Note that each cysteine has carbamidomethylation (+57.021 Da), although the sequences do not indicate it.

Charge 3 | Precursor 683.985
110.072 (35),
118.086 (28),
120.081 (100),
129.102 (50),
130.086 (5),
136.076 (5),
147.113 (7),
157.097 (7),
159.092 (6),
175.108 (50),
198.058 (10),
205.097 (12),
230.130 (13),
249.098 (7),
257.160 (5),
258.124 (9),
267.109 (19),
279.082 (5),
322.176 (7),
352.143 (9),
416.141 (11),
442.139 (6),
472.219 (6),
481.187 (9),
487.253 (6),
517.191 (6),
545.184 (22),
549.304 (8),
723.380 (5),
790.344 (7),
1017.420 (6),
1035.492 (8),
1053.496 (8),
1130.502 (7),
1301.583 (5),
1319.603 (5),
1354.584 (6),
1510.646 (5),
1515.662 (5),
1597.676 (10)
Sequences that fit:
* MM[+15.9949]HEPFLDLHSSSSLFGV | moderate, 65%
* M[+15.9949]MHEPFLDLHSSSSLFGV | very weak, 35%
The fragments leave the site open.
Fragment ions (best match):
m/z 110.07: immonium H
m/z 118.09: y1
m/z 120.08: immonium F
m/z 157.10: y2-18
m/z 175.11: y2
m/z 205.10: int. FG
m/z 249.10: int. HE-18
m/z 267.11: int. HE
m/z 279.08: b2
m/z 322.18: y3
m/z 352.14: b3-64
m/z 416.14: b3
m/z 481.19: b4-64
m/z 487.25: int. EPFL
m/z 517.19: a4
m/z 545.18: b4
m/z 723.38: int. PFLDLH
m/z 1017.42: b8
m/z 1130.50: b9
m/z 1354.58: b11
m/z 1510.65: b13-18
m/z 1597.68: b14-18

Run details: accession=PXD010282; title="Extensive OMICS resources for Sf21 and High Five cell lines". Organisms in this study: Spodoptera frugiperda and Trichoplusia ni. The sample: strain: Sf21; material: cells; extract: tryptic peptides, high pH reversed-phase prefractionated; method: MaxQuant Andromeda peak list, HCD FTMS. Peptides were produced with trypsin as the protease. Fragments with a clear isotope pattern were recalculated as singly charged ions.